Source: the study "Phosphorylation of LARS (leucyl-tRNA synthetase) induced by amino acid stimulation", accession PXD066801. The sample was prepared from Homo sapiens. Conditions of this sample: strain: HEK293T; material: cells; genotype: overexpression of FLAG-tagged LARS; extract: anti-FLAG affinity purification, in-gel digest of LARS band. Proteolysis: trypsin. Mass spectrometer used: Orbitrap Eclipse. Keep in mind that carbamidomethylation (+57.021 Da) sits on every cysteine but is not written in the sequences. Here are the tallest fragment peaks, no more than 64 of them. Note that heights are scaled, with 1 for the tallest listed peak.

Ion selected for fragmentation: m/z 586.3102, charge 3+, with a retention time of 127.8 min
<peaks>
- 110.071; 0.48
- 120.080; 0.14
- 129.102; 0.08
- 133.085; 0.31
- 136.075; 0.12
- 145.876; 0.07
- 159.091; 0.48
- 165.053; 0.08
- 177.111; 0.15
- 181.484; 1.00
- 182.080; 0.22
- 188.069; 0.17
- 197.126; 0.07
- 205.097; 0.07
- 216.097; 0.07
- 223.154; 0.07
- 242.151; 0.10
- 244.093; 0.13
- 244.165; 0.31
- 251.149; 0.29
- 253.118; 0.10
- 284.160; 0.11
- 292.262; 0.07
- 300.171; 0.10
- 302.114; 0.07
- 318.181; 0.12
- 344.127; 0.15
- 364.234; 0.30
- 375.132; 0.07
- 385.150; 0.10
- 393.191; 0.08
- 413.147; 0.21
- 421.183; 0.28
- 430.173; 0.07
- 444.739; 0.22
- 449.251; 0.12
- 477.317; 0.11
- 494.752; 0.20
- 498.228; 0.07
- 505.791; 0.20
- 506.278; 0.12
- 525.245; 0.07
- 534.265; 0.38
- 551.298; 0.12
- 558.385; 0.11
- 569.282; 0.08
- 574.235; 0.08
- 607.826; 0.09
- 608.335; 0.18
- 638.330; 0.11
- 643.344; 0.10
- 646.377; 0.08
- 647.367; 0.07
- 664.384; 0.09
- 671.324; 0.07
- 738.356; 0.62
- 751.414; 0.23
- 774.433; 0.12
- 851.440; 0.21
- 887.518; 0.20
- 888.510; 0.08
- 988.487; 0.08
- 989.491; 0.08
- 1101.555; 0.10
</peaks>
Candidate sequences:
1. QDWLILHIPDAHLW | 0.99
Modifications: none
Elemental formula: C85H121N21O20
Monoisotopic mass: 1755.9097 Da
Precursor mass error: -0.5 ppm
Share of listed intensity explained: 45%
Protein: Small ribosomal subunit protein mS29 (DAP3, P51398)
Protein positions: 148-161
Measured neutral mass: 1755.909 Da
Termini: one end was not made by the enzyme
Stretches of unproven order: Q1-D2, P9-H12
Peak labels:
* 205.097 = y1+
* 318.181 = y2+
* 738.356 = y6+
* 851.440 = y7+
* 988.487 = y8+
* 494.752 = y8++
* 551.298 = y9++
* 664.384 = y11++
* 244.093 = b2+
* 430.173 = b3+
* 300.171 = y2-H2O+
* 413.147 = b3-NH3+
* 525.245 = b4-H2O+
* 638.330 = b5-H2O+
* 751.414 = b6-H2O+
* 444.739 = b7-H2O++
* 216.097 = a2+
* 364.234 = int. ILH
* 421.183 = int. PDAH
* 477.317 = int. LILH
* 534.265 = int. PDAHL
* 110.071 = immonium H
* 159.091 = immonium W
* 989.491 = y8+ 13C